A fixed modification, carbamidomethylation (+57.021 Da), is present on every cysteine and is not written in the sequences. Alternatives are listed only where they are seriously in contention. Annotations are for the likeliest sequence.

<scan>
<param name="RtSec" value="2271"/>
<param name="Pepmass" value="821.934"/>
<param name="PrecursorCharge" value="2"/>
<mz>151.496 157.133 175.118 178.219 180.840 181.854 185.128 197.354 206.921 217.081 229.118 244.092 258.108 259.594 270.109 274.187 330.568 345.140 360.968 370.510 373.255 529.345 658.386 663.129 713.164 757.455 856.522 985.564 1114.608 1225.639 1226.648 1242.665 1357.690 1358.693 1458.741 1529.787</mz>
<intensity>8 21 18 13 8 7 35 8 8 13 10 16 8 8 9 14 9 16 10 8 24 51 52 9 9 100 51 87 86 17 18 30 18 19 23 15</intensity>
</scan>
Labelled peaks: 175.12 is y1, 274.19 is y2, 373.26 is y3, 529.35 is y5, 658.39 is y6, 757.46 is y7, 856.52 is y8, 985.56 is y9, 1114.61 is y10, 1242.67 is y11, 1357.69 is y12, 1458.74 is y13, 1529.79 is y14, 185.13 is b2, 1225.64 is y11-NH3, 157.13 is a2, 217.08 is internal TD, 229.12 is internal EV, 244.09 is internal DQ, 258.11 is internal QE, 345.14 is internal TDQ, 1226.65 is y11-NH3 isotope, 1358.69 is y12 isotope
Top candidate: IATDQEEVVEGVVVR (prob. 0.99)
Mods: none | Matched intensity: 87% | Bond coverage: 13 of 14 | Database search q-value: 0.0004 | Neutral mass: 1641.853 Da | Peptide ends: one end was not made by the enzyme | Order not fixed by the main ion series: G11-V12

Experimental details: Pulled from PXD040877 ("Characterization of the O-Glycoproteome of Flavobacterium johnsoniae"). Taxonomy: Flavobacterium johnsoniae UW101. The sample: strain: UW101; extract: SDS-PAGE gel bands, trypsin digest. Proteins were digested with trypsin. Instrument = Orbitrap Fusion Lumos.